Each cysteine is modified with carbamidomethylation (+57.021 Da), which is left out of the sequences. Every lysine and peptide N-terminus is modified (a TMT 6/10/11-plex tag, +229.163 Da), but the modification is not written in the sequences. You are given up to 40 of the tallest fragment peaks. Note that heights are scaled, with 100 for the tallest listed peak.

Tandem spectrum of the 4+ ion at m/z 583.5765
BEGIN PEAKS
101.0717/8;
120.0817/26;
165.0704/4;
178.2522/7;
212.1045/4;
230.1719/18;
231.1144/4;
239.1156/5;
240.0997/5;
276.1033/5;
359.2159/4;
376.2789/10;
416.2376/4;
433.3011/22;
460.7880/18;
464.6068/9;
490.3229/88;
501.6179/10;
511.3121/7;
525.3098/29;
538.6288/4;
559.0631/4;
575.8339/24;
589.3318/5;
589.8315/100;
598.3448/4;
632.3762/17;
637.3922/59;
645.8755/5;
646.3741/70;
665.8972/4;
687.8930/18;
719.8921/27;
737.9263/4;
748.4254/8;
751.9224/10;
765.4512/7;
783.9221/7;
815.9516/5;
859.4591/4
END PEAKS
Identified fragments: 376.2789 y1, 433.3011 y2, 490.3229 y3, 637.3922 y4, 765.4512 y5, 359.2159 b1, 416.2376 b2, 460.7880 b4++, 525.3098 b5++, 589.8315 b6++, 646.3741 b7++, 719.8921 b8++, 783.9221 b9++, 748.4254 y5-NH3, 276.1033 int. M(ox)Q, 101.0717 imm Q, 120.0817 imm F, 230.1719 intact tag
Best candidate: EGFKEELM(ox)QQFGGK
Estimated confidence: near certain, 99%
Modified residues: oxidation on M8; Chemical formula: C96[13C]12H170N21[15N]3O30S; Monoisotopic mass: 2330.2549 Da; Mass error: +9.4 ppm; Bond coverage: 12 of 13; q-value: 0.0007; Protein match: Hemerythrin-like metal-binding protein (Dhaf_2262, B8FST2); Residues: 99-112; Measured neutral mass: 2330.277 Da

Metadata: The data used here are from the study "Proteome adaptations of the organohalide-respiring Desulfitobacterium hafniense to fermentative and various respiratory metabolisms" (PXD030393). Origin (species): Desulfitobacterium hafniense DCB-2. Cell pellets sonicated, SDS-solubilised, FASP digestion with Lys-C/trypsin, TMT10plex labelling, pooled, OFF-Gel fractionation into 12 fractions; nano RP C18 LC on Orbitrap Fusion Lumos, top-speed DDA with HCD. Recorded for this sample: strain: DCB-2; material: cells; extract: OFF-Gel peptide fraction; fraction: 03. Protease for the digest: trypsin. Measured on Orbitrap Fusion Lumos (HCD).